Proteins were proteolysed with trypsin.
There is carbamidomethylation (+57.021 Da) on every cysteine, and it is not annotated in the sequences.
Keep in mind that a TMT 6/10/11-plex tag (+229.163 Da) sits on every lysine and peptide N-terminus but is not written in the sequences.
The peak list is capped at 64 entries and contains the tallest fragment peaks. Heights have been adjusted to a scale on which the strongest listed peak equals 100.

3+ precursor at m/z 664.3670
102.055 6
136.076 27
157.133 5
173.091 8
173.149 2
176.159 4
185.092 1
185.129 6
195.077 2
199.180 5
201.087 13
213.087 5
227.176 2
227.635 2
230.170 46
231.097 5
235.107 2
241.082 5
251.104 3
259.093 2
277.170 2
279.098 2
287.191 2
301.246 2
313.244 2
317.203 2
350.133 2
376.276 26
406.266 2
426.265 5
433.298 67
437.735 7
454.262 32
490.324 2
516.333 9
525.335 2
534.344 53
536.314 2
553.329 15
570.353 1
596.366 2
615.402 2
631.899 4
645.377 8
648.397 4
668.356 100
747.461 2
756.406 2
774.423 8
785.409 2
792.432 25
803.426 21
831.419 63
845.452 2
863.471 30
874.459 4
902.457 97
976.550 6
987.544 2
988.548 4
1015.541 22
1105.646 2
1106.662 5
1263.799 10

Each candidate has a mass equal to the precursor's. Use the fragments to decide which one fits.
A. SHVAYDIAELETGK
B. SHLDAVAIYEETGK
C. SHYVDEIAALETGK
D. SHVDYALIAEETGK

Chosen: D (SHVDYALIAEETGK).

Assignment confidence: firm, 99%
Interpreted peaks:
- E immonium, 102.06
- Y immonium, 136.08
- internal AL-CO, 157.13
- internal AE-CO, 173.09
- internal AL, 185.13
- internal LI-CO, 199.18
- internal AE, 201.09
- internal ET-H2O, 213.09
- internal LI, 227.18
- b2++, 227.64
- tag ion, 230.17
- internal ET, 231.10
- internal YA, 235.11
- internal EE-H2O, 241.08
- internal DY-CO, 251.10
- internal EE, 259.09
- b3++, 277.17
- internal DY, 279.10
- b1, 317.20
- internal DYA, 350.13
- y1, 376.28
- a2, 426.27
- y2, 433.30
- b2, 454.26
- y3-H2O, 516.33
- a3, 525.34
- y3, 534.34
- y8-H2O++, 536.31
- b3, 553.33
- y4-H2O, 645.38
- b4, 668.36
- y5-H2O, 774.42
- y5, 792.43
- a5, 803.43
- b5, 831.42
- y6-H2O, 845.45
- y6, 863.47
- a6, 874.46
- b6, 902.46
- y7, 976.55
- a7, 987.54
- b7, 1015.54